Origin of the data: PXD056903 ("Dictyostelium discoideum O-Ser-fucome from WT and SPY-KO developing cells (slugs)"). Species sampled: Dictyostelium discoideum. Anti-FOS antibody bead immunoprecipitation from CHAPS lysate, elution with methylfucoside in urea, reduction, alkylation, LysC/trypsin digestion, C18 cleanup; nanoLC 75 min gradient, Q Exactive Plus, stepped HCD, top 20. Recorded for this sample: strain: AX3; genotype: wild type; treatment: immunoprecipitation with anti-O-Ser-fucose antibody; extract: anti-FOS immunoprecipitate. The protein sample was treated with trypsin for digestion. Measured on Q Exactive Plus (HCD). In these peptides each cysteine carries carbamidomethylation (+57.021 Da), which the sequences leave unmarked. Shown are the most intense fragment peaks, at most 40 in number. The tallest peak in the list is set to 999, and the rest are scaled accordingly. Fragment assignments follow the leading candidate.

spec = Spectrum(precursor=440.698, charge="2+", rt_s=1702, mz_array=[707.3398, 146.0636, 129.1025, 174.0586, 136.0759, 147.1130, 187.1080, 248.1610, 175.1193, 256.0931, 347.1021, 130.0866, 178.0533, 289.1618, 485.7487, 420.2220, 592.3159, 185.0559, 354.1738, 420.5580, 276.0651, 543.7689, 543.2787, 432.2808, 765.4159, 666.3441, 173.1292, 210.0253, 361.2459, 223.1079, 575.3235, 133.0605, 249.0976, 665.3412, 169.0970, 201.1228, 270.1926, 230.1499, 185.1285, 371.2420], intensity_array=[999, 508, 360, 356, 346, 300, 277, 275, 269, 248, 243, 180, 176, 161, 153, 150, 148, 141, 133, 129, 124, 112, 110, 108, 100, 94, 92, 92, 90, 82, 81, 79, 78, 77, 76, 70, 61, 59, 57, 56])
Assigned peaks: 147.1130 is y(1) | 248.1610 is y(2) | 361.2459 is y(3) | 432.2808 is y(4) | 592.3159 is y(5) | 707.3398 is y(6) | 354.1738 is y(6)^2 | 174.0586 is b(1) | 129.1025 is y(1)-H2O | 130.0866 is y(1)-NH3 | 230.1499 is y(2)-H2O | 146.0636 is a(1) | 185.1285 is int AI | 276.0651 is int DC | 347.1021 is int DCA
Putative peptide: [Acetyl]-MDCAITK (prob. 99%)
Modified residues: acetylation on the N-terminus
Chemical formula: C35H61N9O13S2
Theoretical neutral mass: 879.3830 Da
Bonds covered: 6 of 6
Protein: Calcium-binding protein A (cbpA, P42529)
Protein positions: 1-7
Protein's organism: Dictyostelium discoideum
Observed mass: 879.381 Da